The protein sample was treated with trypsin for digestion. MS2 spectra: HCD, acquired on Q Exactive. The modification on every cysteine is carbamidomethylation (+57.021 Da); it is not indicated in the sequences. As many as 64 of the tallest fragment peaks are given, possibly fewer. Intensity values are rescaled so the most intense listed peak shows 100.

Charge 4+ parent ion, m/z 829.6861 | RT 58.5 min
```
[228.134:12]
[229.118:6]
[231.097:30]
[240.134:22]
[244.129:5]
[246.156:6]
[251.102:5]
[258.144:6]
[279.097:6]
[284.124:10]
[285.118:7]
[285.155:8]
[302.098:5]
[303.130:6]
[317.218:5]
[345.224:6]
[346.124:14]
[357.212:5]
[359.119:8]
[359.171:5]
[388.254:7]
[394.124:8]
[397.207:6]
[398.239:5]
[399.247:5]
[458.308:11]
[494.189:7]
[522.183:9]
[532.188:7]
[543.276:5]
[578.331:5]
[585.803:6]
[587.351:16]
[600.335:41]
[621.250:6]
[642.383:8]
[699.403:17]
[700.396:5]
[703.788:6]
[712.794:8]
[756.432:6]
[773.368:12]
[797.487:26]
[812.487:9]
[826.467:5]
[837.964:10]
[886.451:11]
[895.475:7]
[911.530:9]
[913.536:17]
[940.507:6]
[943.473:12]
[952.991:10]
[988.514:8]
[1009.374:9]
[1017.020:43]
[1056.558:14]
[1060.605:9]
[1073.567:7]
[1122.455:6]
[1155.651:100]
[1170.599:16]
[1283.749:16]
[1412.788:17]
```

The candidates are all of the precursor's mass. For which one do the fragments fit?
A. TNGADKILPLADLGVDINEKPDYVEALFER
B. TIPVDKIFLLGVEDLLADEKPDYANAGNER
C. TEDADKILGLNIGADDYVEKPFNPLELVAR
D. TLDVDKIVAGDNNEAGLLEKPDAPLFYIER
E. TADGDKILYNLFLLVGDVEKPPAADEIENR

C, which is TEDADKILGLNIGADDYVEKPFNPLELVAR. Matched b and y ion counts: 0 for A, 0 for B, 28 for C, 0 for D and 1 for E.

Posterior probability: 0.99
Assigned peaks:
* 228.134 = internal-LN
* 229.118 = internal-VE
* 231.097 = b2
* 240.134 = internal-EK-H2O
* 244.129 = internal-DK
* 246.156 = y2
* 251.102 = internal-DY-CO
* 258.144 = internal-EK
* 279.097 = internal-DY
* 285.155 = internal-GLN
* 302.098 = internal-DAD
* 345.224 = y3
* 346.124 = b3
* 357.212 = internal-DKI
* 359.119 = internal-GADD
* 359.171 = internal-PFN
* 394.124 = internal-DDY
* 398.239 = internal-LGLN
* 399.247 = y7(2+)
* 458.308 = y4
* 532.188 = b5
* 578.331 = y10(2+)
* 585.803 = b11(2+)
* 587.351 = y5
* 642.383 = y11(2+)
* 756.432 = y13(2+)
* 773.368 = b7
* 797.487 = y7
* 837.964 = y14(2+)
* 886.451 = b8
* 895.475 = y15(2+)
* 911.530 = y8
* 943.473 = b9
* 952.991 = y16(2+)
* 988.514 = y17(2+)
* 1017.020 = y18(2+)
* 1056.558 = b10
* 1073.567 = y19(2+)
* 1155.651 = y10
* 1170.599 = b11
* 1283.749 = y11
* 1412.788 = y12
Likely also present: MPFM(+15.99)DAQDGISNTFTIVPDALGK, 3+, precursor 828.73. Ions: y3 317.218, y4 388.254, y6 600.335, y7 699.403, y8 812.487, y9 913.536, b9 1009.374, y10 1060.605, b10 1122.455